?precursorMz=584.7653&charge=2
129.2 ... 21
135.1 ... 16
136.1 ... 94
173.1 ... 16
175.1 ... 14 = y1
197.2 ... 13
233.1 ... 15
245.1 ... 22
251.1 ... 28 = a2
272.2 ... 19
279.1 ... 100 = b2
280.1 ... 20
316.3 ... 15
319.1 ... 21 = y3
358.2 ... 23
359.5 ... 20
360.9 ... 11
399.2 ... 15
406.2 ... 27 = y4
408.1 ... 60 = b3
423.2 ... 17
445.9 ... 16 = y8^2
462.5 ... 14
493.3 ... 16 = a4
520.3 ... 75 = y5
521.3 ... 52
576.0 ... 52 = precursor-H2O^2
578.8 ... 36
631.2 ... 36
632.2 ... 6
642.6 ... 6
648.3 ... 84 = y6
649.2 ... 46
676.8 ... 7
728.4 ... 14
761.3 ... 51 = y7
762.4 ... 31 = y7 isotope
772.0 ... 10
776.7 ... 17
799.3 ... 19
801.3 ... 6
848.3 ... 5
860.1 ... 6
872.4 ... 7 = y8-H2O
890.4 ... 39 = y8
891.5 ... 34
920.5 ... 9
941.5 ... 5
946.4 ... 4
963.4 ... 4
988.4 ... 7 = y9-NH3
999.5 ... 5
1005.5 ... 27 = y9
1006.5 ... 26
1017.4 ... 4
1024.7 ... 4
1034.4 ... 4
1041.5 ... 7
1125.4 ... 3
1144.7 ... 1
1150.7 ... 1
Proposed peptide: YDELQNSSGR (confidence 0.99)
Mods: none; Calculated mass: 1167.5156 Da; Intensity explained: 47%; Bond coverage: 8 of 9; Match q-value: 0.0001; Source protein: Protein furry homolog (Fry, E9Q8I9); Residues: 2352-2361; Species: Mus musculus; Observed mass: 1167.516 Da

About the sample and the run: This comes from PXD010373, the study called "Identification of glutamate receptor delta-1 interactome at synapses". Derived from Mus musculus. The sample: strain: Swiss; material: brain synaptic membrane fraction; time: postnatal day 15; extract: immunoprecipitation, on-bead tryptic digest. Proteins were cut into peptides with trypsin. These are HCD spectra acquired on Orbitrap Fusion Lumos. Fragment m/z values are accurate only to about 0.5.